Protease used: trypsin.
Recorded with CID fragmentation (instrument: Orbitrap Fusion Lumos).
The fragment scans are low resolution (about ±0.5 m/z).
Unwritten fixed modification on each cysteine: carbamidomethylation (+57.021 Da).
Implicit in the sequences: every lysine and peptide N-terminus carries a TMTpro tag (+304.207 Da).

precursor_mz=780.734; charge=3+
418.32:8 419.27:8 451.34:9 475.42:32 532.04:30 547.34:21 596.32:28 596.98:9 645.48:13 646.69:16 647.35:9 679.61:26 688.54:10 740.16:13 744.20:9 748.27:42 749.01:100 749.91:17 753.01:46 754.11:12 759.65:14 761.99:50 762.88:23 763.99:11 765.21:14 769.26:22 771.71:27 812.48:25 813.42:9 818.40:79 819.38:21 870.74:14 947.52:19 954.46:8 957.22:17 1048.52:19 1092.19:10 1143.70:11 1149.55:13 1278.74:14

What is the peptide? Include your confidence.
1. ELPPAHLETTEPAVTCDR, confident

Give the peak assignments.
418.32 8 ?
419.27 8 ?
451.34 9 ?
475.42 32 b6 2+
532.04 30 b7 2+
547.34 21 b2
596.32 28 b8 2+
596.98 9 ?
645.48 13 ?
646.69 16 ?
647.35 9 b9 2+
679.61 26 ?
688.54 10 b10-H2O 2+
740.16 13 ?
744.20 9 ?
748.27 42 ?
749.01 100 ?
749.91 17 ?
753.01 46 b11-H2O 2+
754.11 12 ?
759.65 14 ?
761.99 50 b11 2+
762.88 23 ?
763.99 11 ?
765.21 14 y13 2+
769.26 22 ?
771.71 27 ?
812.48 25 b5
813.42 9 b5 isotope
818.40 79 y7
819.38 21 y7 isotope
870.74 14 ?
947.52 19 y8
954.46 8 y17 2+
957.22 17 ?
1048.52 19 y9
1092.19 10 ?
1143.70 11 ?
1149.55 13 y10
1278.74 14 ?

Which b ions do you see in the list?
b2, b5, b6, b7, b8, b9 and b11.